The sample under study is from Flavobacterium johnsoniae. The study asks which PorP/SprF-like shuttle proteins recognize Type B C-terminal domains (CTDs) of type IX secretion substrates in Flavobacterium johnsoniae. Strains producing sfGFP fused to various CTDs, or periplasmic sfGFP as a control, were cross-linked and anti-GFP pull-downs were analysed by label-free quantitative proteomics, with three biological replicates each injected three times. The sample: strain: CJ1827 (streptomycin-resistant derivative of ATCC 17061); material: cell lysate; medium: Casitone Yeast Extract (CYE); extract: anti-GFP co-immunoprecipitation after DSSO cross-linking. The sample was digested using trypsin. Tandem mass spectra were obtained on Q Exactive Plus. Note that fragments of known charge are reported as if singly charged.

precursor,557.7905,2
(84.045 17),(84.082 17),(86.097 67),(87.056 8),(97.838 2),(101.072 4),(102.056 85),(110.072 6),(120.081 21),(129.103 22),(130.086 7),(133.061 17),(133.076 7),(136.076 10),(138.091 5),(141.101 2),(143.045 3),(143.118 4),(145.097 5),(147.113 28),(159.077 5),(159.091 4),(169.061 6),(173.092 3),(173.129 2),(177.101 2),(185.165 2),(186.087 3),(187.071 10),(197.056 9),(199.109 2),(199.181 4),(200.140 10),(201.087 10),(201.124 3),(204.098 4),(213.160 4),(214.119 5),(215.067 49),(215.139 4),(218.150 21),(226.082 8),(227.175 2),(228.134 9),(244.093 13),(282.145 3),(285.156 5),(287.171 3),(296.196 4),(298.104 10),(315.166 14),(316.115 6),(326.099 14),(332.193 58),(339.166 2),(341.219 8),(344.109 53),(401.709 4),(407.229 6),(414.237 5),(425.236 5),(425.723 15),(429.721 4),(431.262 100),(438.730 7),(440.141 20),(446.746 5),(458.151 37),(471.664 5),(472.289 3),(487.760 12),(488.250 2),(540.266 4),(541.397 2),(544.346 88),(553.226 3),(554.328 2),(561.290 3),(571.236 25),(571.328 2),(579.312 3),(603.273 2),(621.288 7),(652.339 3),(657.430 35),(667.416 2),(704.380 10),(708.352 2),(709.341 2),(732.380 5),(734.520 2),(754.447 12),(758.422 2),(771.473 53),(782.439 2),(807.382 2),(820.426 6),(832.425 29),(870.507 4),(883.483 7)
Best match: [Formyl]-DAENLIVNAK, 0.90
Formula: C47H79N13O18; Precursor mass error: -0.1 ppm; Cleavages seen: 8 of 9; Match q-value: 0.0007; From protein: Tetratricopeptide repeat-containing protein (SAMN05444388_105333, A0A1M5PDG3); Position in protein: 46-55
Peak annotations:
147.113  y1
218.150  y2
332.193  y3
431.262  y4
544.346  y5
657.430  y6
771.473  y7
215.067  b2
344.109  b3
458.151  b4
571.236  b5
129.103  y1-H2O
130.086  y1-NH3
200.140  y2-H2O
201.124  y2-NH3
315.166  y3-NH3
414.237  y4-NH3
754.447  y7-NH3
883.483  y8-NH3
197.056  b2-H2O
326.099  b3-H2O
440.141  b4-H2O
553.226  b5-H2O
187.071  a2
316.115  a3
173.092  internal-AE-CO
185.165  internal-IV-CO
186.087  internal-NA
199.181  internal-LI-CO
201.087  internal-AE
213.160  internal-IV
214.119  internal-VN
226.082  internal-EN-H2O
227.175  internal-LI
228.134  internal-NL
244.093  internal-EN
285.156  internal-VNA
341.219  internal-NLI
84.045  imm E-H2O
84.082  imm K-NH3
86.097  imm L/I
87.056  imm N
102.056  imm E